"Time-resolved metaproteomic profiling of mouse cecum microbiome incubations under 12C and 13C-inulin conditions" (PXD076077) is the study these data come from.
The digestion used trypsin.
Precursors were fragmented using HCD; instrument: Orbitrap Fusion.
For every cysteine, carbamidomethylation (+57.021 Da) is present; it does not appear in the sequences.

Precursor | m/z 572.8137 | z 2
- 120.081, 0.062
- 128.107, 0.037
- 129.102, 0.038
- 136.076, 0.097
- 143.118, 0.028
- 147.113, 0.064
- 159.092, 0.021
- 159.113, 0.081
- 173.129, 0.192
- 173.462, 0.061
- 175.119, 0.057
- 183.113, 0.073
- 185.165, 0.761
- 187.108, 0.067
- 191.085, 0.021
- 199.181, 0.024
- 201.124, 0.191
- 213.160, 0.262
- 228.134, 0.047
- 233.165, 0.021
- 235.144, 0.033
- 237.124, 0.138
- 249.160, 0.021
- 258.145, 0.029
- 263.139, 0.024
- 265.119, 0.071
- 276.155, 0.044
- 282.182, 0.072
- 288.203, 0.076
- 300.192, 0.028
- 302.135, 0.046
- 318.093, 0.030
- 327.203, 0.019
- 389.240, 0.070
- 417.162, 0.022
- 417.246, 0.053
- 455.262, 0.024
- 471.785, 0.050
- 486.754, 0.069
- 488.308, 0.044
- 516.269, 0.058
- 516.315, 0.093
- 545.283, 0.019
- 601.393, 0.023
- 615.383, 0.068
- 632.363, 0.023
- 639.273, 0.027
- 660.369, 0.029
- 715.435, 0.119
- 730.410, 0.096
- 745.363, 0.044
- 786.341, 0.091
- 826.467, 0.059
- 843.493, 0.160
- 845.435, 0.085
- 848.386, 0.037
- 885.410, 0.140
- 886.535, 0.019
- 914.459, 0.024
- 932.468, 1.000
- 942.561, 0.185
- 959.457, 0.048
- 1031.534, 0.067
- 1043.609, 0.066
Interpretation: LVSDDVVEIR
ID confidence: 99%
Next best: -
Modifications: none; Molecular formula: C49H85N13O18; Error: -0.6 ppm; Intensity explained: 53%; Cleavages seen: 9 of 9; Measured neutral mass: 1143.613 Da
Marked peaks: {"159.11": "int(VS-CO)", "175.12": "y1", "185.17": "a2", "187.11": "int(VS)", "213.16": "b2", "282.18": "b3-H2O", "288.20": "y2", "300.19": "b3", "302.14": "int(VSD)", "318.09": "int(SDD)", "417.16": "int(VSDD)", "417.25": "y3", "516.27": "y9++", "516.32": "y4", "615.38": "y5", "730.41": "y6", "845.44": "y7", "914.46": "y8-H2O", "932.47": "y8", "1031.53": "y9"}
Likely also present: VTVQNLVIEK [z=2] - y1 147.11, b2 201.12, y2 276.16, y3 389.24, y4 488.31, y5 601.39, y6 715.44, y7 843.49, y8 942.56, y9 1043.61